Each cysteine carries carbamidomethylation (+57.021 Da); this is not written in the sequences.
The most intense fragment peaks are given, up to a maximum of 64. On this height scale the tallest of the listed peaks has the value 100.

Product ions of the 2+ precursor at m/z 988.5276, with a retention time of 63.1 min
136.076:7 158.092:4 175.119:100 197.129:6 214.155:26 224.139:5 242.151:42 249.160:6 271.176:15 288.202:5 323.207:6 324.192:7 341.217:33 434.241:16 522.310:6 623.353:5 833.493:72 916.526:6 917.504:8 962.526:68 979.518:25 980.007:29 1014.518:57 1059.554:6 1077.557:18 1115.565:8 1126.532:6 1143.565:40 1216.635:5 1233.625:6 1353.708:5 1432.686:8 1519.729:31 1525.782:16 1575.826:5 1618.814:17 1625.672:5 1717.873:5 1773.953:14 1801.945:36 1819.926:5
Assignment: QLVVSSERDEPITAYLR, probability 99%
PTMs: none
Elemental formula: C86H142N24O29
Precursor error: +1.6 ppm
Explained intensity: 92%
Bond coverage: 10 of 16
Precursor neutral mass: 1975.041 Da
What each peak is: Y immonium (136.076); y1-NH3 (158.092); y1 (175.119); a2 (214.155); b2-H2O (224.139); b2 (242.151); y2-NH3 (271.176); y2 (288.202); b3-H2O (323.207); b3-NH3 (324.192); b3 (341.217); y3-NH3 (434.241); y4 (522.310); y5 (623.353); y7 (833.493); y8 (962.526); precursor-H2O 2+ (979.518); precursor-NH3 2+ (980.007); b9 (1014.518); y9-H2O (1059.554); y9 (1077.557); a10 (1115.565); b10-NH3 (1126.532); b10 (1143.565); y10-NH3 (1216.635); b12 (1353.708); y12-NH3 (1432.686); y13-NH3 (1519.729); b14 (1525.782); y14-NH3 (1618.814); y15-NH3 (1717.873); b16 (1801.945)

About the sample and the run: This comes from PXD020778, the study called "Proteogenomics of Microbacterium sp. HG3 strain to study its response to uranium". The sample was taken from Microbacterium sp. The sample: strain: HG3. The enzyme used for digestion was trypsin. Instrument for these spectra: Q Exactive HF.